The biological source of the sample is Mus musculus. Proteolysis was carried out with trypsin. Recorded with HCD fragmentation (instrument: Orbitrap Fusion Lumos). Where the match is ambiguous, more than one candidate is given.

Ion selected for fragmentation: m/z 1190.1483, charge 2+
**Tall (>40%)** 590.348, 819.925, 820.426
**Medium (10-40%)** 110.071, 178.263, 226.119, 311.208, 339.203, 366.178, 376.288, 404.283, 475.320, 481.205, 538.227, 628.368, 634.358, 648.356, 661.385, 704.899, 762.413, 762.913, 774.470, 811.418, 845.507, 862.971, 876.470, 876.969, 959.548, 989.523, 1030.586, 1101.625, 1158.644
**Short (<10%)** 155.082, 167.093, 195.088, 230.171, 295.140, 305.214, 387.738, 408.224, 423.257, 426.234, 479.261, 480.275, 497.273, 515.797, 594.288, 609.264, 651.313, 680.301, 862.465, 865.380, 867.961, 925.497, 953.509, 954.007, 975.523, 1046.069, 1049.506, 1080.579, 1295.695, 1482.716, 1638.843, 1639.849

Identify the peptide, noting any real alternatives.
(tmtpro)-VADALANAAGHLDDLPGALSAL - high, 99%

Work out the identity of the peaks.
110.071 imm. H | 155.082 int. PG | 167.093 int. GH-CO | 195.088 int. GH | 226.119 int. PGA | 305.214 whole tag | 339.203 int. LPGA | 366.178 int. HLD | 376.288 a1 | 404.283 b1 | 426.234 int. PGALS | 475.320 b2 | 481.205 int. HLDD | 497.273 int. PGALSA | 590.348 b3 | 628.368 y7 | 648.356 b11^2+ | 661.385 b4 | 704.899 b12^2+ | 762.413 b13^2+ | 762.913 b13^2+ M+1 | 774.470 b5 | 811.418 b14-NH3^2+ | 819.925 b14^2+ | 820.426 b14^2+ M+1 | 845.507 b6 | 867.961 b15-NH3^2+ | 876.470 b15^2+ | 876.969 b15^2+ M+1 | 953.509 b17^2+ | 954.007 b17^2+ M+1 | 959.548 b7 | 1030.586 b8 | 1101.625 b9 | 1158.644 b10 | 1295.695 b11 | 1638.843 b14 | 1639.849 b14 M+1

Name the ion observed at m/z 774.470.
What appears at m/z 774.470 is b5, namely the first 5 residues (VADAL), charge 1+.